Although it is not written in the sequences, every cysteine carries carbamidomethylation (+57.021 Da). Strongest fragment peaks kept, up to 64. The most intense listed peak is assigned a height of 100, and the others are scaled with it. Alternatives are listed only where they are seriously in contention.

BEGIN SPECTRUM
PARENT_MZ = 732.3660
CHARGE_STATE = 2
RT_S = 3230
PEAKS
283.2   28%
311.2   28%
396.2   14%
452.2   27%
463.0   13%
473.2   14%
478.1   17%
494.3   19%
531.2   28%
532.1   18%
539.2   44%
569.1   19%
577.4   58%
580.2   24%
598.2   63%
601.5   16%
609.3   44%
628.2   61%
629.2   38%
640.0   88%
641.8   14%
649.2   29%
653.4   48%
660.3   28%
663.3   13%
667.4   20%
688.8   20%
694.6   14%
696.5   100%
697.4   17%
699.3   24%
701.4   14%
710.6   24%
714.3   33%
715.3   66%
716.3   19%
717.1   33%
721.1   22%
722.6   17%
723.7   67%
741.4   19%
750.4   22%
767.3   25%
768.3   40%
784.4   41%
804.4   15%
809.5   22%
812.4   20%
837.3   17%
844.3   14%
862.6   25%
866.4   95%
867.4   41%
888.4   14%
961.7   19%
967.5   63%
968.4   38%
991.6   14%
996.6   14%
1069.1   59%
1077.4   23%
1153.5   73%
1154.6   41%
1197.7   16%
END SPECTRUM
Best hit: YFWTGLSDVQNK(+6.02)
P(correct): 99%
Mods: a heavy SILAC label on K12 | Chemical formula: C62[13C]6H96N16O20 | Monoisotopic mass: 1462.7188 Da | Precursor mass error: -0.9 ppm | Explained intensity: 45% | Protein match: Macrophage mannose receptor 1 (Mrc1, Q61830) | Residues: 562-573 | Organism: Mus musculus | Neutral mass: 1462.717 Da
What each peak is: 494.3 -> y_4 | 609.3 -> y_5 | 696.5 -> y_6 | 809.5 -> y_7 | 866.4 -> y_8 | 967.5 -> y_9 | 1153.5 -> y_10 | 577.4 -> y_10(2+) | 311.2 -> b_2 | 598.2 -> b_4 | 768.3 -> b_6 | 1197.7 -> b_10 | 580.2 -> b_4-H2O | 750.4 -> b_6-H2O | 837.3 -> b_7-H2O | 283.2 -> a_2 | 723.7 -> parent-H2O(2+) | 697.4 -> y_6 M+1 | 867.4 -> y_8 M+1 | 968.4 -> y_9 M+1 | 1154.6 -> y_10 M+1

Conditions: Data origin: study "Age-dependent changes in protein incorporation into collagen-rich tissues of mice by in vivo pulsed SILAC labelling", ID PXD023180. Sample source (organism): Mus musculus. Sample details: treatment: pulsed SILAC heavy lysine diet. Proteins were digested with trypsin. Peptide fragmentation: CID. Low-resolution MS/MS; allow 0.5 m/z on fragment masses.